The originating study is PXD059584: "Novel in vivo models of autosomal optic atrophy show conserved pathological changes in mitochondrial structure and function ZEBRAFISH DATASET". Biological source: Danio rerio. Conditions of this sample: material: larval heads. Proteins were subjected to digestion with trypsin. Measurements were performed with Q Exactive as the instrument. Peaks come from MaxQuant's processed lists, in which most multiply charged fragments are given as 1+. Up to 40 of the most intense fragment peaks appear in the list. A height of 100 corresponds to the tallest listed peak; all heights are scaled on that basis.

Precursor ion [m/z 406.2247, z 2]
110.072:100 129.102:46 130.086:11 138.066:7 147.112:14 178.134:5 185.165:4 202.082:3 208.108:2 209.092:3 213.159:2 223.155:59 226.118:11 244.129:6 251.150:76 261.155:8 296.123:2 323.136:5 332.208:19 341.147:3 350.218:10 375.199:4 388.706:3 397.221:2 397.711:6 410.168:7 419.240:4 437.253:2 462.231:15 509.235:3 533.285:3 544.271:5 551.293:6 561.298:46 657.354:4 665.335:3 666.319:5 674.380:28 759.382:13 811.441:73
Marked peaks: y1 (147.112), y2 (261.155), y3 (375.199), y4 (462.231), y5 (561.298), y6 (674.380), b2 (251.150), b3 (350.218), b4 (437.253), b5 (551.293), b6 (665.335), y1-H2O (129.102), y1-NH3 (130.086), y2-NH3 (244.129), y5-NH3 (544.271), y6-NH3 (657.354), b3-H2O (332.208), b4-H2O (419.240), b5-H2O (533.285), a2 (223.155), precursor-H2O++ (397.221), precursor-NH3++ (397.711), precursor (811.441), internal LV-CO (185.165), internal SN (202.082), internal LV (213.159), imm. H (110.072)
Best match: HLVSNNK (confidence 99%)
Mods: none
Molecular formula: C34H58N12O11
Precursor mass error: +0.1 ppm
Residues the ladder does not order: none